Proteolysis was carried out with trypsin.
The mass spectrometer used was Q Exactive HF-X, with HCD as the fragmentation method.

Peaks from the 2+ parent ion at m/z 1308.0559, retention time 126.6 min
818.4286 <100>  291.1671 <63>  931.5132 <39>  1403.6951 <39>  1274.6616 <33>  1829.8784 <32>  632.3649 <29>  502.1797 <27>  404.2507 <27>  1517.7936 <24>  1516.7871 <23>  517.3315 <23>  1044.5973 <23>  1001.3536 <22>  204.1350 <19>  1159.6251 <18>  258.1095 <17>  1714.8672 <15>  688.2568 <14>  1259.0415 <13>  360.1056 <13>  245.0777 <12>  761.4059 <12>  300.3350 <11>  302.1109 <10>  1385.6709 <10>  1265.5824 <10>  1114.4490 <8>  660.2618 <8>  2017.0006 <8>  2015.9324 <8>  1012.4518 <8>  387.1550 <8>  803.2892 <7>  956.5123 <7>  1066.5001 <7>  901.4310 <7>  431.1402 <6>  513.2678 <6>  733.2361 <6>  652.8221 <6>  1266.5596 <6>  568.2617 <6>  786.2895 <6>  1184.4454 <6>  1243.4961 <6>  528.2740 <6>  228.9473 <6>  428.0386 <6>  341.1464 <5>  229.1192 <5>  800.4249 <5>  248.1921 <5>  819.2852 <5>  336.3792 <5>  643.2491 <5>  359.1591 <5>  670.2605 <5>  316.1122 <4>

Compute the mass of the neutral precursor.
Taking the proton mass 1.00728 off the m/z and then multiplying by 2 gives 2614.097 Da.

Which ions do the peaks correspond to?
| m/z | ion |
|---|---|
| 204.1350 | y2 |
| 229.1192 | int(DL) |
| 245.0777 | int(DE) |
| 258.1095 | b3 |
| 291.1671 | y3 |
| 316.1122 | int(ADE) |
| 359.1591 | a4 |
| 360.1056 | int(DED) |
| 387.1550 | b4 |
| 404.2507 | y4 |
| 431.1402 | int(ADED) |
| 502.1797 | b5 |
| 517.3315 | y5 |
| 632.3649 | y6 |
| 660.2618 | a6 |
| 688.2568 | b6 |
| 761.4059 | y7 |
| 800.4249 | y8-H2O |
| 803.2892 | b7 |
| 818.4286 | y8 |
| 931.5132 | y9 |
| 1001.3536 | b9-H3PO4 |
| 1044.5973 | y10 |
| 1159.6251 | y11 |
| 1274.6616 | y12 |
| 1403.6951 | y13 |
| 1516.7871 | y14 |
| 1517.7936 | y14 M+1 |
| 1829.8784 | y17-H3PO4 |

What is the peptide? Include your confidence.
AADEDWDS(ph)ELEDDLLGEDLLSGK (99%)